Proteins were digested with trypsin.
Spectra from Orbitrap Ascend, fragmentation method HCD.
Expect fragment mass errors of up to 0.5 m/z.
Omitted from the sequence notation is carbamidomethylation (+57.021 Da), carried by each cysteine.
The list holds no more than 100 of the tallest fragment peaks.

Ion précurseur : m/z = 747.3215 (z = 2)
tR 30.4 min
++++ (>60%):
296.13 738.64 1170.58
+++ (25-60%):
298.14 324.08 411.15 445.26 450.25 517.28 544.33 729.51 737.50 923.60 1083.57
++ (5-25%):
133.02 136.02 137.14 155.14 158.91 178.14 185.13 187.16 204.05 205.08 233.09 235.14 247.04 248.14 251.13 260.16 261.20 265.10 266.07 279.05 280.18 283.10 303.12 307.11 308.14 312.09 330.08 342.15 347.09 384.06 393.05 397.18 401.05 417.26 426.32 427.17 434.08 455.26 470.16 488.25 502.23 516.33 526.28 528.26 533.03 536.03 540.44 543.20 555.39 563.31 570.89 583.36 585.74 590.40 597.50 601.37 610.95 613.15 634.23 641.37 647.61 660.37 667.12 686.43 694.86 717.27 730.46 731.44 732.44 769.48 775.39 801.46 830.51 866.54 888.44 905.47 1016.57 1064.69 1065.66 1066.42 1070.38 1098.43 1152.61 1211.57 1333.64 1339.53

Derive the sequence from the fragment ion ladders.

Taking the precursor at m/z 747.3215 with its charge of 2+, we get a neutral mass of 1492.628 Da.

In the y series, reading runs from the C-terminus and begins at water plus a proton (19.018):
y 155.14: +136.12 = an unresolved gap
y 283.10: +127.96 = K/Q
y 590.40: +307.30 = a gap that fits C(+57.02) + F, or C(+57.02) + M(+15.99) (order open)
y 737.50: +147.10 = F
y 866.54: +129.04 = E
y 923.60: +57.06 = G
y 1083.57: +159.97 = C(+57.02)
y 1170.58: +87.01 = S
y 1333.64: +163.06 = Y
From: last y ion; to: whole peptide (MH+); difference: 160.00 = C(+57.02)

The b ladder begins at 1.007 (a proton) and is read from the N-terminus:
b2 324.08: +323.07 = a gap that fits C(+57.02) + Y, or H + W (order open)
b3 411.15: +87.07 = S
b 1098.43: +687.28 = an unresolved gap
b 1211.57: +113.14 = L/I
b 1339.53: +127.96 = K/Q
Subtract the last b ion from the whole peptide (MH+, less water): 136.10 = an unresolved gap

From b 1098.43, y 590.40 and the neutral mass: 194.19 = a gap that fits G + H, or P + P (order open)

Partial sequence: CYSCGEF<194.19>L(K/Q)<136.12>. Read L as L or I.

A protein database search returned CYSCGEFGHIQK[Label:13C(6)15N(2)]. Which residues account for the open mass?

The gap of 194.19 is GH, calculated 194.080.
The gap of 136.12 is K[Label:13C(6)15N(2)], calculated 136.109.
The whole peptide comes to 1492.632 Da, against 1492.628 measured.

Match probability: 99%
Peak annotations: 155.14 is y1 | 283.10 is y2 | 590.40 is y5 | 737.50 is y6 | 866.54 is y7 | 923.60 is y8 | 1083.57 is y9 | 1170.58 is y10 | 1333.64 is y11 | 324.08 is b2 | 411.15 is b3 | 1098.43 is b9 | 1211.57 is b10 | 1339.53 is b11 | 516.33 is y4-NH3 | 905.47 is y8-H2O | 1152.61 is y10-H2O | 133.02 is a1 | 296.13 is a2 | 543.20 is a4 | 1070.38 is a9 | 738.64 is precursor-H2O 2+ | 136.02 is Y immonium